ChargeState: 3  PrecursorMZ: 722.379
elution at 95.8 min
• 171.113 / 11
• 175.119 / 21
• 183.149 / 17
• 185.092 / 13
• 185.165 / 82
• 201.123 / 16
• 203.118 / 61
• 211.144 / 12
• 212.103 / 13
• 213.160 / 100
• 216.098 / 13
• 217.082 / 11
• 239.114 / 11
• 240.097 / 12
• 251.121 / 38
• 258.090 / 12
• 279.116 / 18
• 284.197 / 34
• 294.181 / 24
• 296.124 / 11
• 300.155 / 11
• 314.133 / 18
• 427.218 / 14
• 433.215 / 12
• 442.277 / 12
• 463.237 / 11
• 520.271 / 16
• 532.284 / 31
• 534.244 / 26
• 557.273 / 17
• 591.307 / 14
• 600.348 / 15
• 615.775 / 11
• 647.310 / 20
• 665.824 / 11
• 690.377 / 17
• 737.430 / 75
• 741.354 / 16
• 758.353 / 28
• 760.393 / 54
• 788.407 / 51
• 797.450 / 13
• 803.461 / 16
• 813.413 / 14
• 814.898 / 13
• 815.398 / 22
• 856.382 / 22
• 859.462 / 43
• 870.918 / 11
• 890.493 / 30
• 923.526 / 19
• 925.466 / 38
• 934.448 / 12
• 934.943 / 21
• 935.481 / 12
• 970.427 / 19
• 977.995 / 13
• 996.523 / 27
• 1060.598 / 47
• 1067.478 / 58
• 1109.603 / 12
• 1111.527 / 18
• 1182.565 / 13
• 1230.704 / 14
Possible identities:
  IPSELSQATELHVLDVSGNR (confidence 99%)
Elemental formula: C92H153N27O33
Theoretical neutral mass: 2164.1124 Da
Cleavages seen: 11 of 19
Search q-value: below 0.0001
Measured neutral mass: 2164.115 Da
Stretches of unproven order: I1-P2, S3-E4, S6-E10, S17-N19
Interpreted peaks:
• 171.113 / 11 ?
• 175.119 / 21 y1
• 183.149 / 17 a2
• 185.092 / 13 ?
• 185.165 / 82 ?
• 201.123 / 16 ?
• 203.118 / 61 ?
• 211.144 / 12 b2
• 212.103 / 13 ?
• 213.160 / 100 ?
• 216.098 / 13 ?
• 217.082 / 11 ?
• 239.114 / 11 ?
• 240.097 / 12 ?
• 251.121 / 38 ?
• 258.090 / 12 ?
• 279.116 / 18 ?
• 284.197 / 34 ?
• 294.181 / 24 ?
• 296.124 / 11 internal-PSE-H2O
• 300.155 / 11 ?
• 314.133 / 18 internal-PSE
• 427.218 / 14 b4
• 433.215 / 12 y4
• 442.277 / 12 ?
• 463.237 / 11 ?
• 520.271 / 16 ?
• 532.284 / 31 y5
• 534.244 / 26 ?
• 557.273 / 17 ?
• 591.307 / 14 ?
• 600.348 / 15 ?
• 615.775 / 11 ?
• 647.310 / 20 y6
• 665.824 / 11 ?
• 690.377 / 17 ?
• 737.430 / 75 ?
• 741.354 / 16 ?
• 758.353 / 28 ?
• 760.393 / 54 y7
• 788.407 / 51 ?
• 797.450 / 13 ?
• 803.461 / 16 ?
• 813.413 / 14 y15++
• 814.898 / 13 ?
• 815.398 / 22 ?
• 856.382 / 22 ?
• 859.462 / 43 y8
• 870.918 / 11 ?
• 890.493 / 30 ?
• 923.526 / 19 ?
• 925.466 / 38 y17-H2O++
• 934.448 / 12 ?
• 934.943 / 21 ?
• 935.481 / 12 ?
• 970.427 / 19 ?
• 977.995 / 13 y18++
• 996.523 / 27 y9
• 1060.598 / 47 ?
• 1067.478 / 58 ?
• 1109.603 / 12 y10
• 1111.527 / 18 ?
• 1182.565 / 13 ?
• 1230.704 / 14 ?

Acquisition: Biological source: Dicentrarchus labrax. Sample details: material: liver; time: 85 days of feeding. The proteins were cleaved with trypsin. MS used: Q Exactive.